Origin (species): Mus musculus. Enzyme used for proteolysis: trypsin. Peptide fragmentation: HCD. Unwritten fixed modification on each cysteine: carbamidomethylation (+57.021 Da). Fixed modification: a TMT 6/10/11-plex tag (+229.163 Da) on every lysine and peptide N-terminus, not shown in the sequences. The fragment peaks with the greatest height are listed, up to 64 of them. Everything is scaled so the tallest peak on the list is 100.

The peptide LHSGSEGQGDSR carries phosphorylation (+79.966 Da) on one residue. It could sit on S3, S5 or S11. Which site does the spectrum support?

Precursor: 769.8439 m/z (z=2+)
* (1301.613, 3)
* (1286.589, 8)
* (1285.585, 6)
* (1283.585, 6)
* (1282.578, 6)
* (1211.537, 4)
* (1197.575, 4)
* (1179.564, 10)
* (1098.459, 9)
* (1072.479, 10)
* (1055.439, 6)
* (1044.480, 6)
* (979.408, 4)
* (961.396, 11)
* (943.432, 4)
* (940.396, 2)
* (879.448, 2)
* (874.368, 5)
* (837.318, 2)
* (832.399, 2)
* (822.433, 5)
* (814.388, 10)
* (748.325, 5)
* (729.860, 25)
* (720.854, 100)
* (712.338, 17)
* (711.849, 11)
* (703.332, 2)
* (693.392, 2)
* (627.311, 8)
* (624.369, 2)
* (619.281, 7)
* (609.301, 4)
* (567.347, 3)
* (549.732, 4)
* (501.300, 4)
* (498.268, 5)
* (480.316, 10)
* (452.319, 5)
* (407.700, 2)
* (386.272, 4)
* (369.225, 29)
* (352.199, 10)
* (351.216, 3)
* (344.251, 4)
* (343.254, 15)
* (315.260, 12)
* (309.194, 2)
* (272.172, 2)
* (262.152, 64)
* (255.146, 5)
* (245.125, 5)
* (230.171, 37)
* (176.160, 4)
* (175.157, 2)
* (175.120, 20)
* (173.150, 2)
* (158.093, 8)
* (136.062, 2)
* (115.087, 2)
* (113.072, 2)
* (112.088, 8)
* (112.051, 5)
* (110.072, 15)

Supporting ion data: b3 at 567.347 and b4 at 624.369. Fit: S5, not S3. The site that agrees with y2 at 262.152, y6 at 619.281 and y7 at 748.325 is S5 and not S11. S5 carries the modification: LHSGS[+79.9663]EGQGDSR.

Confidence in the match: 0.99
Ion assignments: y1 (175.120), y2 (262.152), y6 (619.281), y7 (748.325), b1 (343.254), b2 (480.316), b3 (567.347), b4 (624.369), y1-NH3 (158.093), y2-NH3 (245.125), y9-H3PO4 (874.368), y10-H3PO4 (961.396), y11-H3PO4 (1098.459), y11-H3PO4^2 (549.732), b5-H3PO4 (693.392), b6-H3PO4 (822.433), b7-H3PO4 (879.448), b10-H3PO4 (1179.564), a1 (315.260), a2 (452.319), prec-H3PO4^2 (720.854), imm. H (110.072), imm. R-NH3 (112.088), cleaved tag (230.171)